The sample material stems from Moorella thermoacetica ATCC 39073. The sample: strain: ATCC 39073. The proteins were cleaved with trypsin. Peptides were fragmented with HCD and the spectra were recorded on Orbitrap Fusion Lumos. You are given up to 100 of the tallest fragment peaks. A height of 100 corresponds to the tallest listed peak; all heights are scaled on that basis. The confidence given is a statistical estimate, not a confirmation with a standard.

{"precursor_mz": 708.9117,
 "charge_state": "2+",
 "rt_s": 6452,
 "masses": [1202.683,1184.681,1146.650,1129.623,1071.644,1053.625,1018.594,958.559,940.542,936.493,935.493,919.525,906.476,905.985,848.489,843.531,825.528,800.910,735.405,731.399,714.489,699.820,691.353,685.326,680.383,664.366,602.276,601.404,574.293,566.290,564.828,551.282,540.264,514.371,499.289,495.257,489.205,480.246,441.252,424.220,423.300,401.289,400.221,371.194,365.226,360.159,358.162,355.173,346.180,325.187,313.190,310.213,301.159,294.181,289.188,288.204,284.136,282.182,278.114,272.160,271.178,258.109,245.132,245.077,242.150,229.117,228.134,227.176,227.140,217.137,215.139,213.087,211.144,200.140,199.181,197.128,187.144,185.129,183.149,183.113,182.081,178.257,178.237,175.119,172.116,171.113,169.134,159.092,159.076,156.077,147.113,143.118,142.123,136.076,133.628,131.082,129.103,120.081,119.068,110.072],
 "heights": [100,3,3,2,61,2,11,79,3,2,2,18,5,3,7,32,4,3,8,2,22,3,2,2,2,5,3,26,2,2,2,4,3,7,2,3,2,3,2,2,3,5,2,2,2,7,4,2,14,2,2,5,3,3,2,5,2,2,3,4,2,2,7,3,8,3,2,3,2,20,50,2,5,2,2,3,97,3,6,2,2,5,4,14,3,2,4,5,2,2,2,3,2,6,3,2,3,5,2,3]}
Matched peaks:
ion	m/z
y1	175.119
y2	288.204
y3	401.289
y4	514.371
y5	601.404
y6	714.489
y7	843.531
y8	958.559
y9	1071.644
y10	1202.683
b2	215.139
b3	346.180
b5	574.293
b10	1129.623
y2-NH3	271.178
y7-H2O	825.528
y8-H2O	940.542
y9-H2O	1053.625
y10-H2O	1184.681
b2-H2O	197.128
b4-H2O	441.252
b6-H2O	685.326
a2	187.144
int. LL-CO	199.181
int. IM-CO	217.137
int. LL	227.176
int. LD	229.117
int. DE	245.077
int. IM	245.132
int. LDE	358.162
int. MLD	360.159
int. MLDE	489.205
Candidate: TIMLDELSLLLR, near certain, 99%
Modifications: none | Chemical formula: C63H113N15O19S | Monoisotopic mass: 1415.8058 Da | Species: Moorella thermoacetica | Precursor neutral mass: 1415.809 Da